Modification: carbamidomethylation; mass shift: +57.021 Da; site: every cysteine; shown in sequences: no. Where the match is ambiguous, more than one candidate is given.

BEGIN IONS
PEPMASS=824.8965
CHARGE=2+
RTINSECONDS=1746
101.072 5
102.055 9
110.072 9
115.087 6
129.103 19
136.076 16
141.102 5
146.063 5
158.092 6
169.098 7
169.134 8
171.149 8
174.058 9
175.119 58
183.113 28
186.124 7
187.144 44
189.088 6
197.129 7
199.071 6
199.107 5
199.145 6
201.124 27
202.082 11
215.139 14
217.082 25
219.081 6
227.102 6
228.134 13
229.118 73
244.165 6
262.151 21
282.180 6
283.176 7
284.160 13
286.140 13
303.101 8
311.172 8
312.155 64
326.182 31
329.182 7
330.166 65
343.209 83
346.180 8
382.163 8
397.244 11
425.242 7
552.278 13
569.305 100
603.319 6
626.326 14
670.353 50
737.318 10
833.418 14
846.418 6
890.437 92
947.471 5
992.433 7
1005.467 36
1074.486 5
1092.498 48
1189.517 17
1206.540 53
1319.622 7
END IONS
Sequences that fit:
  IDTLNSDGYTPEPAR (0.99)
Chemical formula: C70H109N19O27
Theoretical neutral mass: 1647.7740 Da
Explained intensity: 80%
Cleavages seen: 11 of 14
Protein's organism: Homo sapiens
Order not fixed by the main ion series: I1-D2, P11-E12, P13-A14
Peaks accounted for: {"102.055": "Imm-E", "136.076": "Imm-Y", "141.102": "internal PA-CO", "158.092": "y_1-NH3", "169.098": "internal PA", "175.119": "y_1", "187.144": "internal TL-CO", "189.088": "internal DT-CO", "197.129": "internal TL-H2O", "199.071": "internal DT-H2O", "199.107": "internal TP", "201.124": "a_2", "202.082": "internal NS", "215.139": "internal TL", "217.082": "internal DT", "227.102": "internal PE", "228.134": "internal LN", "229.118": "b_2", "311.172": "internal TLN-H2O", "312.155": "b_3-H2O", "326.182": "y_3-NH3", "329.182": "internal TLN", "330.166": "b_3", "343.209": "y_3", "425.242": "b_4-H2O", "552.278": "y_5-NH3", "569.305": "y_5", "670.353": "y_6", "833.418": "y_7", "890.437": "y_8", "1005.467": "y_9", "1074.486": "y_10-H2O", "1092.498": "y_10", "1189.517": "y_11-NH3", "1206.540": "y_11", "1319.622": "y_12"}

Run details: The sample was prepared from Homo sapiens. Sample details: strain: SW480; material: colon carcinoma cells; treatment: KP1537; extract: cytoplasmic fraction; method: shotgun LC-MS/MS, Q Exactive. Proteins were cut into peptides with trypsin. Fragmented using HCD.